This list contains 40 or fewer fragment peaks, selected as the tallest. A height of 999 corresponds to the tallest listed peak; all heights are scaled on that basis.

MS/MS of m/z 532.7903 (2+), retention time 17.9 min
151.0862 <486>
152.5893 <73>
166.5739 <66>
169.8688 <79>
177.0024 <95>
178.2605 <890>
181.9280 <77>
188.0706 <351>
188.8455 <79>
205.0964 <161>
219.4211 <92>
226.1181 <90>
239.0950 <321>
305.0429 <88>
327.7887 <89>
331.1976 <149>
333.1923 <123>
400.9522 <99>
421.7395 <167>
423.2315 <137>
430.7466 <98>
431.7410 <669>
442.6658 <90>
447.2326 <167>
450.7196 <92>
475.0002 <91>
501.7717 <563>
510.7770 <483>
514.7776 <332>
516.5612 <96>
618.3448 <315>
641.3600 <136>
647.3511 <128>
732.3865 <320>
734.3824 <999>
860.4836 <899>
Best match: TTKSTVNKW
Assignment confidence: 0.99
Modified residues: none; Monoisotopic mass: 1063.5662 Da; Protein match: WD repeat-containing protein 48 (WDR48, Q8TAF3); Location: 316-324; Species: Homo sapiens; Observed mass: 1063.566 Da
What each peak is:
205.0964 → y1
333.1923 → y2
447.2326 → y3
647.3511 → y5
734.3824 → y6
431.7410 → y7(2+)
331.1976 → b3
618.3448 → b6
732.3865 → b7
860.4836 → b8
430.7466 → b8(2+)
423.2315 → y7-NH3(2+)
421.7395 → b8-H2O(2+)

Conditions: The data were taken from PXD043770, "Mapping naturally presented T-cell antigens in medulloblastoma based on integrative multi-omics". Organism of origin: Homo sapiens. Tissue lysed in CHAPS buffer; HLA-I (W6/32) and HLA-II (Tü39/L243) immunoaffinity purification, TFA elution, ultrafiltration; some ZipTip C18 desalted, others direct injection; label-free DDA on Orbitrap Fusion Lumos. Sample details: material: brain tumor tissue; clinical group: medulloblastoma; extract: HLA class I immunoprecipitation (W6/32). No protease digestion was performed before the peptides were measured. Note that the data were acquired on Orbitrap Fusion Lumos with CID fragmentation.